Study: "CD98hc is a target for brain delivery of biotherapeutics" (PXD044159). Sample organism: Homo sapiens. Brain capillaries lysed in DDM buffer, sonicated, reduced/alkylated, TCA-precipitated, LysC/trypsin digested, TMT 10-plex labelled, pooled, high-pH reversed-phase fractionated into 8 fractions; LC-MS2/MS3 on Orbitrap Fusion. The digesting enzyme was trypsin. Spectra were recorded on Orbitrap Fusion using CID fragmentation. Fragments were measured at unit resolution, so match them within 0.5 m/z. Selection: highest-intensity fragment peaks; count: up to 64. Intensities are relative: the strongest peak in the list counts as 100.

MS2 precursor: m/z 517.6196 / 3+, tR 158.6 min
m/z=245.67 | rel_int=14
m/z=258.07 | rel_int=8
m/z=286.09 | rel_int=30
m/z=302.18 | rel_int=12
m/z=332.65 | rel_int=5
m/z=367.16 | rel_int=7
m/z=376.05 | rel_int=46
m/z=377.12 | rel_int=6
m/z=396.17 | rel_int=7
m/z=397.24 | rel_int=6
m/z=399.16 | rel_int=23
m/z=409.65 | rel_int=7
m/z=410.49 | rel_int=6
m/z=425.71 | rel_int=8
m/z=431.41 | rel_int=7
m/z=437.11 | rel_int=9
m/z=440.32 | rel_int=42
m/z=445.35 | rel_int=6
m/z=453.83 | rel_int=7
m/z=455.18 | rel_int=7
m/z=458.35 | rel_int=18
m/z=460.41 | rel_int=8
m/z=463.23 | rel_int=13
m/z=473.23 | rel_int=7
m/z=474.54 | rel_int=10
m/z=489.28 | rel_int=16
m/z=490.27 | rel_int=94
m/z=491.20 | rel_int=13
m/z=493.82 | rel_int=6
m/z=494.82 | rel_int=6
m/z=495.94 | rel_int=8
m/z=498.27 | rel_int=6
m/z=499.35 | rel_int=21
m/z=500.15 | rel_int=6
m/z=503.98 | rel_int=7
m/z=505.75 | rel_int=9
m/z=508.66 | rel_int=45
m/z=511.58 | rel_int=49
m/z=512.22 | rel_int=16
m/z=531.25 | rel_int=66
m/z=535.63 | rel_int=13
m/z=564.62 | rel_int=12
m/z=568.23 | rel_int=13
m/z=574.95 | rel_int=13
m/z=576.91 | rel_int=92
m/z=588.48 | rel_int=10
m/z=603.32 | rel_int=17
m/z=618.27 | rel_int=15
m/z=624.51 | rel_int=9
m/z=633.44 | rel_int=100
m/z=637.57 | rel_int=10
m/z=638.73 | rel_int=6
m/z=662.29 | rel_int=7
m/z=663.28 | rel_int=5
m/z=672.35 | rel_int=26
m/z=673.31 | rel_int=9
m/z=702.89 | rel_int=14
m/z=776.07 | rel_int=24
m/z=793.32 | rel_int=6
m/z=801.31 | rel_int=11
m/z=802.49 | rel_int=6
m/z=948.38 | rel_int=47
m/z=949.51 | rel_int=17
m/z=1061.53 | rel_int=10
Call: DGIILC[Carbamidomethyl]EFINK[TMT6plex] (0.99)
Modified residues: carbamidomethylation on C6 and a TMT 6/10/11-plex tag on K11
Molecular formula: C67[13C]4H116N15[15N]O20S
Theoretical neutral mass: 1549.8377 Da
Error: -0.5 ppm
Intensity explained: 67%
Bond coverage: 8 of 10
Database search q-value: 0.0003
Source protein: Calponin-1 (CNN1, P51911)
Species: Homo sapiens
Neutral mass: 1549.837 Da
Order taken from the database: D1-I3
Peak labels: {"y8^2+": 633.44, "y2": 490.27, "y7^2+": 576.91, "b9^2+": 531.25, "prec-H2O^3+": 511.58, "b8": 948.38, "y1 or y4^2+": 376.05, "y5^2+": 440.32, "b3": 286.09, "b6": 672.35, "b4": 399.16, "b8 isotope": 949.51, "y3": 603.32, "b5": 512.22, "y2^2+": 245.67, "y2 isotope": 491.20, "y3^2+": 302.18, "b7": 801.31, "b8^2+": 474.54, "b9": 1061.53, "b10^2+": 588.48, "y8-H2O^2+": 624.51, "b6 isotope": 673.31, "a3": 258.07, "y2-NH3": 473.23, "b7 isotope": 802.49}